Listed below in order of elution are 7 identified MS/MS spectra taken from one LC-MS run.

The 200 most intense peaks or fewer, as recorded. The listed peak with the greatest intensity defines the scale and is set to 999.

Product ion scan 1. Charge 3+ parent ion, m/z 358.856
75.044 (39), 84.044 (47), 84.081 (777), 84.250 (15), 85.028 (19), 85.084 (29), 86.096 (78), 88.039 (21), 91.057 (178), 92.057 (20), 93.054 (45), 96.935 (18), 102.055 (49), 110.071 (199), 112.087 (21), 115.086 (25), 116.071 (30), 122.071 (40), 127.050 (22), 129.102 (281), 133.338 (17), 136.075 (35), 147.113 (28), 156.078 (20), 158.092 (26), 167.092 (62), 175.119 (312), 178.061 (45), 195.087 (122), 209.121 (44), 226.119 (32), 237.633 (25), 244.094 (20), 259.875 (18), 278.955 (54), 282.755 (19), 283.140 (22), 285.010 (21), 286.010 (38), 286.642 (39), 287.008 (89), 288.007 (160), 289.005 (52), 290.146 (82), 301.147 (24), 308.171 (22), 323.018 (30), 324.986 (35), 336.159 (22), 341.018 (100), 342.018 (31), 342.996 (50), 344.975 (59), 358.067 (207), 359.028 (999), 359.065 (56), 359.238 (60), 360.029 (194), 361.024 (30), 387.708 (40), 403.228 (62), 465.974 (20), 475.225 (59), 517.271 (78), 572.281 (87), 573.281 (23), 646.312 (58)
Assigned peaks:
  84.044 Imm-E-H2O
  84.081 Imm-K-NH3
  85.084 Imm-K-NH3 isotope
  86.096 Imm-L/I
  88.039 Imm-D
  102.055 Imm-E
  112.087 Imm-R-NH3
  158.092 y1-NH3+
  175.119 y1+
  283.140 b3-H2O+
  290.146 y2+
  301.147 b3+
  387.708 y6++
  403.228 y3+
  517.271 y4+
  646.312 y5+
Leading candidate: KGDKENLDR
ID confidence: 0.99
Modifications: none; Theoretical neutral mass: 1073.5465 Da

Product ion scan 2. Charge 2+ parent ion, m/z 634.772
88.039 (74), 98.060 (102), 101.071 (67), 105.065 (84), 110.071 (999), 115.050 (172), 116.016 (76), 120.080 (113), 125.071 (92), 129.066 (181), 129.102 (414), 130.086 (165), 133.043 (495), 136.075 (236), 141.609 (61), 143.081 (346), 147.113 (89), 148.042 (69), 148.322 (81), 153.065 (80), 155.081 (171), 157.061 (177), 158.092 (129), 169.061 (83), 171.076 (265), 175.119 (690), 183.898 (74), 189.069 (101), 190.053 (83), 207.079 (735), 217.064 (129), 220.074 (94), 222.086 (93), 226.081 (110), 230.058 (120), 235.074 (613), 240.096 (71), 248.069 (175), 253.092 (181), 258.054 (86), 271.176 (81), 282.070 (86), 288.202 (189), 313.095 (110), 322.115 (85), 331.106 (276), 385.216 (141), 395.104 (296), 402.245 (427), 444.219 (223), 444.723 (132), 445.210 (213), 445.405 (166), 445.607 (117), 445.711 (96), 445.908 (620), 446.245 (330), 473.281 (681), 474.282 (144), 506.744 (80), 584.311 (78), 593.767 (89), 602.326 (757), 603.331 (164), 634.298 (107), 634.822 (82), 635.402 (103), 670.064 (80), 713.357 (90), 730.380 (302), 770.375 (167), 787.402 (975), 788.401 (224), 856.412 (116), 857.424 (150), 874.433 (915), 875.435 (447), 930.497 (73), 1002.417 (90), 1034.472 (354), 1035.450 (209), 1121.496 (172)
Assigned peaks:
  101.071 Imm-Q
  133.043 Imm-C(cam)
  158.092 y1-NH3+
  171.076 b2-CH4SO+
  175.119 y1+
  207.079 a2+
  217.064 b2-H2O+
  220.074 int(SC[+57.0215]-CO)
  230.058 int(SC[+57.0215]-H2O)
  235.074 b2+
  248.069 int(SC[+57.0215])
  271.176 y2-NH3+
  288.202 y2+
  331.106 b3-CH4SO+
  385.216 y3-NH3+
  395.104 b3+
  402.245 y3+
  473.281 y4+
  474.282 y4+ isotope
  584.311 y5-H2O+
  602.326 y5+
  603.331 y5+ isotope
  713.357 y6-NH3+
  730.380 y6+
  770.375 y7-NH3+
  787.402 y7+
  788.401 y7+ isotope
  874.433 y8+
  875.435 y8+ isotope
  1034.472 y9+
  1121.496 y10+
Leading candidate: M[+15.9949]SC[+57.0215]SGQEANLR
ID confidence: 0.99
Modifications: oxidation on M1 and carbamidomethylation on C3; Theoretical neutral mass: 1267.5285 Da

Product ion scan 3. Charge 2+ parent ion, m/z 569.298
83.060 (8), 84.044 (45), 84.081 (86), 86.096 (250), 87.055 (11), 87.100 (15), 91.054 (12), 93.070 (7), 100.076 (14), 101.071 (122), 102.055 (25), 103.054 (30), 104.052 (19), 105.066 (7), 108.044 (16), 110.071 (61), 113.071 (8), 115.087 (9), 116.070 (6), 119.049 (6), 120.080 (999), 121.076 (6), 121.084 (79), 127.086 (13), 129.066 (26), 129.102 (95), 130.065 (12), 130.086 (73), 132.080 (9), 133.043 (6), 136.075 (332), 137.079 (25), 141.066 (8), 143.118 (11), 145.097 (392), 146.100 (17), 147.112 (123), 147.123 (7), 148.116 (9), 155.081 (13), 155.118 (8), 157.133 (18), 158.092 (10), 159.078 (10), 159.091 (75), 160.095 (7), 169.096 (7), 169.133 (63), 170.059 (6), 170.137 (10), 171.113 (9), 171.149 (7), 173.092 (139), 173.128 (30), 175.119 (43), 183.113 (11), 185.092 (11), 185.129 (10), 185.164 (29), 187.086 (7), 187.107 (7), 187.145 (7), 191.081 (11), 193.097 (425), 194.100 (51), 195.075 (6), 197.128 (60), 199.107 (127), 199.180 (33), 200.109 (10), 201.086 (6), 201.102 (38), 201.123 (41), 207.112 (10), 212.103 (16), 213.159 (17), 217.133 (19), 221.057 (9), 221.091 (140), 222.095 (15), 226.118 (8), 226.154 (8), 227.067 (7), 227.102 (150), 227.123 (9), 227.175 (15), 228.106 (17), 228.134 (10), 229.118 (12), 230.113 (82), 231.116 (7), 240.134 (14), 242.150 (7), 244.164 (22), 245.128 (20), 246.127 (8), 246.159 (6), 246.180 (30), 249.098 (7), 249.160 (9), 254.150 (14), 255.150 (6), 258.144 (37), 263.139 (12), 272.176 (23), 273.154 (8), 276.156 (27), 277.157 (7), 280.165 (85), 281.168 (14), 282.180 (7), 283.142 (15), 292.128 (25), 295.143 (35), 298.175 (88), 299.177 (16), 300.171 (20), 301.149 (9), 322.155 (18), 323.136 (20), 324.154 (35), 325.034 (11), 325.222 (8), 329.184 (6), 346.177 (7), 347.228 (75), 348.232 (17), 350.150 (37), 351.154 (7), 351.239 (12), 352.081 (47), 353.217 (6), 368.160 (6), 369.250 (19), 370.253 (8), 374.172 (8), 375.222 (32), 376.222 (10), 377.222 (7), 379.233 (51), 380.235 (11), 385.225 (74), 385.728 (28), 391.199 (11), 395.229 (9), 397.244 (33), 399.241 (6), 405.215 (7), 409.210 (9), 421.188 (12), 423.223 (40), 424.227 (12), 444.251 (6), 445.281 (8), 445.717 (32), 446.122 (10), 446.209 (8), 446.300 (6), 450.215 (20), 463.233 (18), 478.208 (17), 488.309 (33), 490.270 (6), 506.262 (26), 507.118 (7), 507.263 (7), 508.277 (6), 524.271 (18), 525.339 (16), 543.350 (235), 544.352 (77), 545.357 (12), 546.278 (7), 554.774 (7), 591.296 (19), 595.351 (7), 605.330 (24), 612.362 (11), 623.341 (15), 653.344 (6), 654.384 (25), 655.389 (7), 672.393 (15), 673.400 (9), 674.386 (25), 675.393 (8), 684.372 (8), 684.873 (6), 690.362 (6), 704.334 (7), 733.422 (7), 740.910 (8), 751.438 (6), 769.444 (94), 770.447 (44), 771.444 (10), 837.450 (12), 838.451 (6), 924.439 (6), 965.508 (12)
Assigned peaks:
  84.044 Imm-E-H2O
  84.081 Imm-K-NH3
  86.096 Imm-L/I
  87.100 Imm-L/I isotope
  102.055 Imm-E
  129.102 y1-H2O+
  130.086 y1-NH3+
  136.075 Imm-Y
  137.079 Imm-Y isotope
  145.097 a2+
  146.100 a2+ isotope
  147.112 y1+
  148.116 y1+ isotope
  155.081 b2-H2O+
  159.091 Imm-W
  160.095 Imm-W isotope
  173.092 b2+
  212.103 b3-H2O+
  230.113 b3+
  231.116 b3+ isotope
  258.144 y2-H2O+
  273.154 a4+
  276.156 y2+
  277.157 y2+ isotope
  283.142 b4-H2O+
  292.128 int(GAY)
  301.149 b4+
  329.184 y5-NH3++
  375.222 y3+
  376.222 y3+ isotope
  399.241 int(WLV)
  421.188 int(AYW)
  463.233 int(YWL)
  478.208 int(GAYW)
  488.309 y4+
  674.386 y5+
  675.393 y5+ isotope
  837.450 y6+
  838.451 y6+ isotope
  965.508 y8+
Leading candidate: TAGAYWLVEK
ID confidence: 0.99
Modifications: none; Theoretical neutral mass: 1136.5866 Da

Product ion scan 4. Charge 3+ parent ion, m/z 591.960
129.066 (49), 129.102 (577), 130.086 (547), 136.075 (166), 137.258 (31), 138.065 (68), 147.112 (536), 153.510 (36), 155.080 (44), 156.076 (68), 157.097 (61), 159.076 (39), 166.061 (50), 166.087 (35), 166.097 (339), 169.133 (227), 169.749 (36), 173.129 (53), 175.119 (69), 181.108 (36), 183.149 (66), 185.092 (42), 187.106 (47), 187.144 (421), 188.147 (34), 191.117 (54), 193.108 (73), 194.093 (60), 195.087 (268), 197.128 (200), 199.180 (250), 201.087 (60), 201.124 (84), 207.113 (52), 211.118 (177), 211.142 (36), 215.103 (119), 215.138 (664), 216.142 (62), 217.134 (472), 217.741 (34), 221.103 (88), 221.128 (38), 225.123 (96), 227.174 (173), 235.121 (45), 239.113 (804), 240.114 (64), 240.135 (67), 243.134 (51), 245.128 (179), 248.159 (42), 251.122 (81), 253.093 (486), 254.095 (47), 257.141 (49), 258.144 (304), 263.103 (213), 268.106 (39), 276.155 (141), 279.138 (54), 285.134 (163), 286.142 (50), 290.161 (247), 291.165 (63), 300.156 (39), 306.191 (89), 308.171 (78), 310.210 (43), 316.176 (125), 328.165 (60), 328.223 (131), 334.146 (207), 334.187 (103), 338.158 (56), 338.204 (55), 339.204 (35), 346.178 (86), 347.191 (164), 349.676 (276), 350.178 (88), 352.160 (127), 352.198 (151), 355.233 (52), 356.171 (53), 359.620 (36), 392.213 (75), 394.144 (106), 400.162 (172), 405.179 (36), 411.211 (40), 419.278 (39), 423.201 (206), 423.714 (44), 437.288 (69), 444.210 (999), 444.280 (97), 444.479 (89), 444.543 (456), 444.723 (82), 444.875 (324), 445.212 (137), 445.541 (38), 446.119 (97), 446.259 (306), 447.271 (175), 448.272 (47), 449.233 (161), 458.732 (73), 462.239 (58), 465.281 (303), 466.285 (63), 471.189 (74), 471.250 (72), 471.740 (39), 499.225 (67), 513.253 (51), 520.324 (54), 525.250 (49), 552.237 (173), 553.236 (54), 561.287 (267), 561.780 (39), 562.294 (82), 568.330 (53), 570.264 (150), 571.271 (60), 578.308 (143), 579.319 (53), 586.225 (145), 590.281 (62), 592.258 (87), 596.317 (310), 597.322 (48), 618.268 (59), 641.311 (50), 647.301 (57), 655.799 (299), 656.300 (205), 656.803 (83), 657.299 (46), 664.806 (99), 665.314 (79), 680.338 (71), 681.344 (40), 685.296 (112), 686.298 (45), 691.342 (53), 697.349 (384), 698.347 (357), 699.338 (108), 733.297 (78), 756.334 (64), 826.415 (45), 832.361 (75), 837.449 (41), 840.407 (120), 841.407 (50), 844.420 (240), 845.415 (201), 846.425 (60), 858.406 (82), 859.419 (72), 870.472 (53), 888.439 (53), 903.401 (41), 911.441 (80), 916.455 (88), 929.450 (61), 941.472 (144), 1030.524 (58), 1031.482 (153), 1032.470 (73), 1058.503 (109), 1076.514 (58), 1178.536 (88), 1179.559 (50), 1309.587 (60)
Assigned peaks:
  129.102 y1-H2O+
  130.086 y1-NH3+
  147.112 y1+
  211.118 a2+
  221.103 b2-H2O+
  239.113 b2+
  240.114 b2+ isotope
  258.144 y2-H2O+
  276.155 y2+
  286.142 int(DVA)
  300.156 int(VAE)
  310.210 int(TLL-H2O)
  328.223 int(TLL)
  334.187 b3-H2O+
  347.191 y3+
  349.676 y6++
  350.178 y6++ isotope
  352.160 int(HDV)
  352.198 b3+
  356.171 int(AFH)
  394.144 int(MFD)
  400.162 int(FHD)
  423.201 int(HDVA)
  437.288 a4+
  446.259 y4+
  447.271 b4-H2O+
  448.272 b4-H2O+ isotope
  458.732 y8++
  465.281 b4+
  466.285 b4+ isotope
  499.225 int(FHDV)
  561.287 y5+
  562.294 y5+ isotope
  568.330 a5+
  578.308 b5-H2O+
  596.317 b5+
  597.322 b5+ isotope
  655.799 b11-H2O++
  656.300 b11-H2O++ isotope
  656.803 b11-H2O++ 2nd isotope
  657.299 b11-H2O++ 3rd isotope
  664.806 b11++
  665.314 b11++ isotope
  680.338 y6-H2O+
  681.344 y6-H2O+ isotope
  840.407 b7-H2O+
  841.407 b7-H2O+ isotope
  858.406 b7+
  911.441 b8-H2O+
  916.455 y8+
  929.450 b8+
  1031.482 y9+
  1058.503 b9-H2O+
  1076.514 b9+
  1178.536 y10+
  1309.587 y11+
Leading candidate: HTLLMFDAFHDVAEK
ID confidence: 0.99
Modifications: none; Theoretical neutral mass: 1772.8556 Da

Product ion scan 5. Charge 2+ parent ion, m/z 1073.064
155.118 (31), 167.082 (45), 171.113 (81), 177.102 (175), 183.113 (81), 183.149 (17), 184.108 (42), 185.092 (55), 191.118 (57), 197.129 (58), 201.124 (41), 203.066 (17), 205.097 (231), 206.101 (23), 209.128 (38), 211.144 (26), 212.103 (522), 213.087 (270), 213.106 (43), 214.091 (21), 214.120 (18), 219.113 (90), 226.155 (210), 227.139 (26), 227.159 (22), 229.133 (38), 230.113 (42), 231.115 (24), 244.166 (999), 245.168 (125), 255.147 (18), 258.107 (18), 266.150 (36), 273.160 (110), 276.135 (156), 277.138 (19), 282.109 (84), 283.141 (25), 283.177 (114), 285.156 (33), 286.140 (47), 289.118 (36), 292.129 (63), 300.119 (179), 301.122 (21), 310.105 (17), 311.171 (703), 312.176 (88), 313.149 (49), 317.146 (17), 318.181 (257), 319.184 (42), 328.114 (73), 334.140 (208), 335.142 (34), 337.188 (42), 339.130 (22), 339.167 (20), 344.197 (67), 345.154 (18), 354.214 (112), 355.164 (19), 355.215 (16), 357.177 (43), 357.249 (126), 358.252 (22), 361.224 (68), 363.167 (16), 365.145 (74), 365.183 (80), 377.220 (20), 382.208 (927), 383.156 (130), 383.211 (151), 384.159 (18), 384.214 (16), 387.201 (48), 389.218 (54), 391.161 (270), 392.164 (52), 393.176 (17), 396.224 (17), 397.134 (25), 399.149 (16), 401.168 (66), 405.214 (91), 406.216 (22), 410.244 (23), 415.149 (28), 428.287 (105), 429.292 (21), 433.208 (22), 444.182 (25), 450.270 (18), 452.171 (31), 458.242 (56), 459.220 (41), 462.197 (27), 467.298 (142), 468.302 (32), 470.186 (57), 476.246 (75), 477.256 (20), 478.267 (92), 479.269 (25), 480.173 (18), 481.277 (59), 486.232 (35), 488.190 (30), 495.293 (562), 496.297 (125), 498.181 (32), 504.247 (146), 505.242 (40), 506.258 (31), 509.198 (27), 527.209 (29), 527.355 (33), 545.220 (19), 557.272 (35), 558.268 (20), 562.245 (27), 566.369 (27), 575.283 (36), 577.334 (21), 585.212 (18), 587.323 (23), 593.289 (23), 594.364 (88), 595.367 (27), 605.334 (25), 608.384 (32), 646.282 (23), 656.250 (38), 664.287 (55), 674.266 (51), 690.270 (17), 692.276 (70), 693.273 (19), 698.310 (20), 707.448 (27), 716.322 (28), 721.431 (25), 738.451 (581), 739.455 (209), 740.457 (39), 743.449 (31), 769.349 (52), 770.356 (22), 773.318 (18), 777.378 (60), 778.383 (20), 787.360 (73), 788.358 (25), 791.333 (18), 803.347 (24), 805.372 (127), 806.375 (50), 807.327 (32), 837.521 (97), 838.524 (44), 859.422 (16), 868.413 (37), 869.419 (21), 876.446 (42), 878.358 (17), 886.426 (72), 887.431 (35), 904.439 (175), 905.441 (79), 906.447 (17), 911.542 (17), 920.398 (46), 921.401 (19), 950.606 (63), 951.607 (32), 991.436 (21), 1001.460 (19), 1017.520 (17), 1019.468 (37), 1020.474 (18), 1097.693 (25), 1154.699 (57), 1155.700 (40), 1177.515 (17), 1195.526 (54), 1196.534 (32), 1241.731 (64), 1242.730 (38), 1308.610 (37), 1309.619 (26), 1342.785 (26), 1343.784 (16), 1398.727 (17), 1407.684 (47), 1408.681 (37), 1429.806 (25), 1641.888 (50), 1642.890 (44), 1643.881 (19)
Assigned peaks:
  171.113 b2+
  226.155 y2-H2O+
  227.139 y2-NH3+
  227.159 y2-H2O+ isotope
  244.166 y2+
  245.168 y2+ isotope
  276.135 int(GFA)
  277.138 int(GFA) isotope
  282.109 int(PDS-H2O)
  285.156 int(NVA)
  292.129 int(SGF)
  300.119 int(PDS)
  301.122 int(PDS) isotope
  311.171 int(VPN)
  312.176 int(VPN) isotope
  318.181 b3+
  319.184 b3+ isotope
  328.114 int(DPD)
  334.140 int(FAD)
  335.142 int(FAD) isotope
  357.249 y3+
  358.252 y3+ isotope
  361.224 a4+
  382.208 int(PNVA)
  383.211 int(PNVA) isotope
  384.214 int(PNVA) 2nd isotope
  389.218 b4+
  391.161 int(GFAD)
  392.164 int(GFAD) isotope
  393.176 int(TSGF)
  399.149 int(ADPD)
  401.168 int(PDST)
  405.214 int(SGFL)
  406.216 int(SGFL) isotope
  415.149 int(DPDS)
  428.287 y4+
  429.292 y4+ isotope
  486.232 b5-H2O+
  495.293 int(PNVAI)
  496.297 int(PNVAI) isotope
  504.247 b5+
  527.355 y5+
  545.220 int(PDSTSG)
  698.310 b7-H2O+
  716.322 b7+
  721.431 y7-NH3+
  738.451 y7+
  739.455 y7+ isotope
  740.457 y7+ 2nd isotope
  837.521 y8+
  838.524 y8+ isotope
  950.606 y9+
  951.607 y9+ isotope
  991.436 b10+
  1154.699 y11+
  1155.700 y11+ isotope
  1177.515 b12-H2O+
  1195.526 b12+
  1196.534 b12+ isotope
  1241.731 y12+
  1242.730 y12+ isotope
  1308.610 b13+
  1309.619 b13+ isotope
  1342.785 y13+
  1343.784 y13+ isotope
  1407.684 b14+
  1408.681 b14+ isotope
  1429.806 y14+
  1641.888 y16+
  1642.890 y16+ isotope
  1643.881 y16+ 2nd isotope
Leading candidate: IGFADPDSTSGFLVPNVAIPK
ID confidence: 0.99
Modifications: none; Theoretical neutral mass: 2144.1154 Da

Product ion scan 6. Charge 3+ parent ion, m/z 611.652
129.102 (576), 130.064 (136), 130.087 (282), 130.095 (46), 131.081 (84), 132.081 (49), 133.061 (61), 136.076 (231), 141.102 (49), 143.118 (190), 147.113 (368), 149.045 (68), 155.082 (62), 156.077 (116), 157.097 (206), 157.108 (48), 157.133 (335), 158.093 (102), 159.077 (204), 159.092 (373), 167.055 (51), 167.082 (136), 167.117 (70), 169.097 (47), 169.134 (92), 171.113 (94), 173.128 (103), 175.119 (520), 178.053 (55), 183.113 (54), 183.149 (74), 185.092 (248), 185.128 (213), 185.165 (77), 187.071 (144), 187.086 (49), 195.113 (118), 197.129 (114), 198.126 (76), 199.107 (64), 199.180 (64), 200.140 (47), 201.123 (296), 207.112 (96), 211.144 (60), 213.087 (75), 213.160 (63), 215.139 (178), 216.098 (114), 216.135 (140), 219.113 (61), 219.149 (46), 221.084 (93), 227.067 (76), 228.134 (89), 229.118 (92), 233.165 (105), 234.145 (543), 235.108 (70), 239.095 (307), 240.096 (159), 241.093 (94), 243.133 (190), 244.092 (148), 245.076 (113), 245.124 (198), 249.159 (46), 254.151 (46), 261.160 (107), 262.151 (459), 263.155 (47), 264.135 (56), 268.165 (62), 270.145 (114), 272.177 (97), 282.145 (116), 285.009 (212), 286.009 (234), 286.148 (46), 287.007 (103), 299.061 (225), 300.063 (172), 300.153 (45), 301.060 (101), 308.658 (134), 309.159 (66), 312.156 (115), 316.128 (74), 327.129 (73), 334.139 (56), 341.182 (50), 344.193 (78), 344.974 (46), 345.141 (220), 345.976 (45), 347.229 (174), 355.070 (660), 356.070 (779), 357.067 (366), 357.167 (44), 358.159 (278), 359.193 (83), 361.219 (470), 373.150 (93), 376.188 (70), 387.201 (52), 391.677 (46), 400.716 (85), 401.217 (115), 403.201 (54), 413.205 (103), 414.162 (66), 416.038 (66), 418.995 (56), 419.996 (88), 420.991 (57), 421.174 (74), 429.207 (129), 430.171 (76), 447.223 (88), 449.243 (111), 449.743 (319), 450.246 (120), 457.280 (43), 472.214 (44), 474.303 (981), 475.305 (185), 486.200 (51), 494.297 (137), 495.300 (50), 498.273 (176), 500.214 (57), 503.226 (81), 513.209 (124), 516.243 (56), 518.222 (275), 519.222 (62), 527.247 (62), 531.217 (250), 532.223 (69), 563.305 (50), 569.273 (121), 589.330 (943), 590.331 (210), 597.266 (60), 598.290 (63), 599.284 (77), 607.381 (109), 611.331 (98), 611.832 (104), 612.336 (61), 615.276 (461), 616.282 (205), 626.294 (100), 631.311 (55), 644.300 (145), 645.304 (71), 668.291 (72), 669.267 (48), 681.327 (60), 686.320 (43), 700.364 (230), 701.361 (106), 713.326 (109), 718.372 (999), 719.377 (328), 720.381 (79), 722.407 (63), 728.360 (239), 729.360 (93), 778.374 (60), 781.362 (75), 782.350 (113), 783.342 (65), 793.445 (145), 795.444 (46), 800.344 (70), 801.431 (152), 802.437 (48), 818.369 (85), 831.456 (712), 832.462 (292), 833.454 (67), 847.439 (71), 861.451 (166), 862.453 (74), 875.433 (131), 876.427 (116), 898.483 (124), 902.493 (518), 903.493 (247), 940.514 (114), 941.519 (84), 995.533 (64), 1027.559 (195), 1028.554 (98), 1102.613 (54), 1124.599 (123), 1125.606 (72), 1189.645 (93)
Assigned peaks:
  131.081 a2+
  157.108 y1-H2O+
  158.093 y1-NH3+
  159.077 b2+
  159.092 Imm-W
  175.119 y1+
  216.098 b3+
  244.092 int(GGE)
  245.124 y2-NH3+
  262.151 y2+
  263.155 y2+ isotope
  327.129 b4-H2O+
  344.193 y3-NH3+
  345.141 b4+
  358.159 int(LED)
  359.193 int(SSLA)
  361.219 y3+
  373.150 int(GEW)
  387.201 int(WIS)
  430.171 int(GGEW)
  457.280 y4-NH3+
  474.303 y4+
  475.305 y4+ isotope
  503.226 a5+
  513.209 b5-H2O+
  516.243 int(EWIS)
  531.217 b5+
  532.223 b5+ isotope
  589.330 y5+
  590.331 y5+ isotope
  626.294 b6-H2O+
  644.300 b6+
  645.304 b6+ isotope
  700.364 y6-H2O+
  701.361 y6-H2O+ isotope
  713.326 b7-H2O+
  718.372 y6+
  719.377 y6+ isotope
  720.381 y6+ 2nd isotope
  818.369 b8+
  831.456 y7+
  832.462 y7+ isotope
  902.493 y8+
  903.493 y8+ isotope
  1102.613 y10+
  1189.645 y11+
Leading candidate: TGGEWISSLALEDLVSR
ID confidence: 0.99
Modifications: none; Theoretical neutral mass: 1831.9316 Da

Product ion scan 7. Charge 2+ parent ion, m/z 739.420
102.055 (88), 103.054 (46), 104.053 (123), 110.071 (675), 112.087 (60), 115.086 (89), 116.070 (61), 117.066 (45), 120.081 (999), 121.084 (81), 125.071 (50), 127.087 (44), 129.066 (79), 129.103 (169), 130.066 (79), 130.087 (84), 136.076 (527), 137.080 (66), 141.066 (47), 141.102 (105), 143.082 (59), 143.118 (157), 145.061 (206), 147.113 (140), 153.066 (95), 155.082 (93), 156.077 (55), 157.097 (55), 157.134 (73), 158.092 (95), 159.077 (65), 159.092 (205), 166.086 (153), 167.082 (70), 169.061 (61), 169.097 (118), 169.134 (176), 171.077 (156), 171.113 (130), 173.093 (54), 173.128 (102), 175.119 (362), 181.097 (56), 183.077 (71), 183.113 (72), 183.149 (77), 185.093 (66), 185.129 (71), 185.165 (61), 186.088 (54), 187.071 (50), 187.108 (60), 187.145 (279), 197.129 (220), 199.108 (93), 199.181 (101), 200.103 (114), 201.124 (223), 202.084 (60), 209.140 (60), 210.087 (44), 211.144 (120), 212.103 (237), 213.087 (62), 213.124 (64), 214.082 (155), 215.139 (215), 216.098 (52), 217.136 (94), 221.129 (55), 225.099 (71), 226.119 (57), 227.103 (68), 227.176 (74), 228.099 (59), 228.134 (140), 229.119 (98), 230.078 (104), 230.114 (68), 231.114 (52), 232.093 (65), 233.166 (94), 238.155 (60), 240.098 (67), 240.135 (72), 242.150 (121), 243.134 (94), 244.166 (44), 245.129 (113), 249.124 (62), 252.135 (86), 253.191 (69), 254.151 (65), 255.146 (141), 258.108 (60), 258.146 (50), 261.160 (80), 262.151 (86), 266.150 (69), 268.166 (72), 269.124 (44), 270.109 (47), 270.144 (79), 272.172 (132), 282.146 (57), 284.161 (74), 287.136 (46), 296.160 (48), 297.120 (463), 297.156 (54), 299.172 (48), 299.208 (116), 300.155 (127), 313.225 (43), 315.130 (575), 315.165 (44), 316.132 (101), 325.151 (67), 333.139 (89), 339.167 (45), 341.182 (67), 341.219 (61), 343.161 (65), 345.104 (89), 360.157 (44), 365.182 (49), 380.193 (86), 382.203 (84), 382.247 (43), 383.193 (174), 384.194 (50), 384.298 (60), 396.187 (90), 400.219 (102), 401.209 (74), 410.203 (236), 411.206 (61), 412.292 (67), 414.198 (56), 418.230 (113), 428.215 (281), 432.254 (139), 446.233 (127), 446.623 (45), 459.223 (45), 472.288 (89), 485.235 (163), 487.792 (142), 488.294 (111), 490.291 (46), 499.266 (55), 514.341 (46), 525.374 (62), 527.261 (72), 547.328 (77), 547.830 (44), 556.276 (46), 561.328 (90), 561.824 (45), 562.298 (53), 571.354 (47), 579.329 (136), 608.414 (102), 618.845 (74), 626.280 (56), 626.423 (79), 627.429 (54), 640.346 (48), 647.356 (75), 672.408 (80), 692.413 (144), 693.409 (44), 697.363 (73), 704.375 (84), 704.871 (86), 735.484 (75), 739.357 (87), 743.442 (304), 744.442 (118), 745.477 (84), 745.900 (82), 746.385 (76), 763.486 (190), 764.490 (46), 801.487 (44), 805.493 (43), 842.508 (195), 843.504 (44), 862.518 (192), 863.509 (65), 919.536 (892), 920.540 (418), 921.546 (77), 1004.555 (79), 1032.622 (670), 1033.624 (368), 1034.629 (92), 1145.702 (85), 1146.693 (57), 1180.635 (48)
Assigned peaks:
  112.087 Imm-R-NH3
  117.066 a2+
  120.081 Imm-F
  121.084 Imm-F isotope
  145.061 b2+
  158.092 y1-NH3+
  175.119 y1+
  214.082 b3-H2O+
  228.134 int(IGG)
  232.093 b3+
  240.135 int(GLS-H2O)
  245.129 y2-NH3+
  258.146 int(GLS)
  262.151 y2+
  315.130 b4-H2O+
  316.132 b4-H2O+ isotope
  333.139 b4+
  341.219 int(IIGG)
  418.230 a5+
  428.215 b5-H2O+
  432.254 y4+
  446.233 b5+
  562.298 y5-NH3+
  579.329 y5+
  692.413 y6+
  805.493 y7+
  862.518 y8+
  919.536 y9+
  920.540 y9+ isotope
  921.546 y9+ 2nd isotope
  1032.622 y10+
  1033.624 y10+ isotope
  1034.629 y10+ 2nd isotope
  1145.702 y11+
Leading candidate: SGSTIIGGLLFGLSR
ID confidence: 0.99
Modifications: none; Theoretical neutral mass: 1476.8300 Da

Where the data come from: Digestion protease: trypsin. The instrument in this experiment was Q Exactive; ions were fragmented by HCD.